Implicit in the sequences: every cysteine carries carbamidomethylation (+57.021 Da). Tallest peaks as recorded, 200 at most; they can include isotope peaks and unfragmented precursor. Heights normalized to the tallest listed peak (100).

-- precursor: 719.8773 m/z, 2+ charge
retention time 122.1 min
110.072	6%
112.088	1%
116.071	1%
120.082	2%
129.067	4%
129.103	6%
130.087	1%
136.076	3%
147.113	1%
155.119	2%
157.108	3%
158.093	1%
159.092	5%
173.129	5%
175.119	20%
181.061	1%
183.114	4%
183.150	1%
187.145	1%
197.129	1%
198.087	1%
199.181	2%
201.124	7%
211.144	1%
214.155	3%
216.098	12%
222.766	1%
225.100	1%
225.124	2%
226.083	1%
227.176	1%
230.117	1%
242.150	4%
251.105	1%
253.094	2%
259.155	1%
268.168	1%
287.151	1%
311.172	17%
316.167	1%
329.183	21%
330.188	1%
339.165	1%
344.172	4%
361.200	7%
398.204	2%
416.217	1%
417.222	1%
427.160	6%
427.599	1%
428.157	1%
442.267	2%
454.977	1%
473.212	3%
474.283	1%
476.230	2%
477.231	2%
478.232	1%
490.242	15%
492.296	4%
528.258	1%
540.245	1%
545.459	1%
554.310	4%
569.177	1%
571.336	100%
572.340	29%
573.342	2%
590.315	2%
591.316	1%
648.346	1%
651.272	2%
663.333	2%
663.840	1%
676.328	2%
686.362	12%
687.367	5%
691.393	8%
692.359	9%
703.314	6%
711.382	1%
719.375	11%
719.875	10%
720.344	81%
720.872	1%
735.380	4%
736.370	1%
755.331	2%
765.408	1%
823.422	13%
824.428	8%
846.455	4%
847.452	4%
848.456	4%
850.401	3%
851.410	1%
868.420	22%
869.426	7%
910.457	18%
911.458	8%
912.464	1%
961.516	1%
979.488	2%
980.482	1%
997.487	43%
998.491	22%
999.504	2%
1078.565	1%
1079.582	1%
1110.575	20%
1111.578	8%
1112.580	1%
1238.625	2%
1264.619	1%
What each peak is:
175.119	y1
361.200	y2
474.283	y3
571.336	y4
686.362	y5
823.422	y6
910.457	y7
997.487	y8
1110.575	y9
1238.625	y10
663.333	y11^2+
201.124	b2
329.183	b3
442.267	b4
868.420	b8
1078.565	b10
157.108	y1-H2O
158.093	y1-NH3
344.172	y2-NH3
554.310	y4-NH3
490.242	y8-H2O^2+
183.114	b2-H2O
311.172	b3-H2O
735.380	b7-H2O
736.370	b7-NH3
850.401	b8-H2O
173.129	a2
719.875	prec^2+
183.150	int PL-CO
198.087	int SQ-H2O
211.144	int PL
214.155	int QL-CO
216.098	int SQ
225.100	int SH
242.150	int QL
253.094	int HD
416.217	int SQLS
427.160	int SSHD
110.072	immonium H
112.088	immonium R-NH3
159.092	immonium W
330.188	b3 iso1
572.340	y4 iso1
573.342	y4 iso2
663.840	y11^2+ iso1
687.367	y5 iso1
824.428	y6 iso1
851.410	b8-H2O iso1
869.426	b8 iso1
911.458	y7 iso1
912.464	y7 iso2
998.491	y8 iso1
1111.578	y9 iso1
1112.580	y9 iso2
Likeliest peptide: LSQLSSHDPLWR - secure, 99%
Mods: none; Elemental formula: C64H99N19O19; Calculated monoisotopic mass: 1437.7365 Da; Bonds covered: 11 of 11

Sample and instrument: Species of origin: Homo sapiens. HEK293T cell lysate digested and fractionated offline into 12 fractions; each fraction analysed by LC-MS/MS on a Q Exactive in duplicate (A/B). Conditions of this sample: strain: HEK293T; material: cells; method: Q Exactive, data-dependent MS/MS. Enzyme: trypsin. The method of fragmentation was HCD.